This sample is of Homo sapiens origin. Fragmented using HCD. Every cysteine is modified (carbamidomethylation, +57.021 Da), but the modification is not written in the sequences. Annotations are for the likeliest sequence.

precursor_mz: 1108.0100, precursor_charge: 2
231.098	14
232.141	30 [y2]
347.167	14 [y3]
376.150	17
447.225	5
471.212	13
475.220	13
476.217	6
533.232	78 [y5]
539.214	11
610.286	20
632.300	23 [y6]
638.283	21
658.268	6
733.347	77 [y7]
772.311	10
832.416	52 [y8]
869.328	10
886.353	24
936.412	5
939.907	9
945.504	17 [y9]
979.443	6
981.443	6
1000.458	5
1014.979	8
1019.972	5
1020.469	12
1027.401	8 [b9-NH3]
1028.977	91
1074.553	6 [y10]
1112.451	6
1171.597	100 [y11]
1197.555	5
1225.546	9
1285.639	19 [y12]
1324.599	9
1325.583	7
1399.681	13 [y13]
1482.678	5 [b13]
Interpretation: (+42.01)-PCTGVVCNNPEIVTVGEDGR
Probability: 0.99
Modified residues: acetylation on the N-terminus | Monoisotopic mass: 2214.0045 Da | Error: +0.4 ppm | Protein's organism: Homo sapiens | Measured neutral mass: 2214.005 Da | Residues the ladder does not order: P1-C7, G16-E17, G19-R20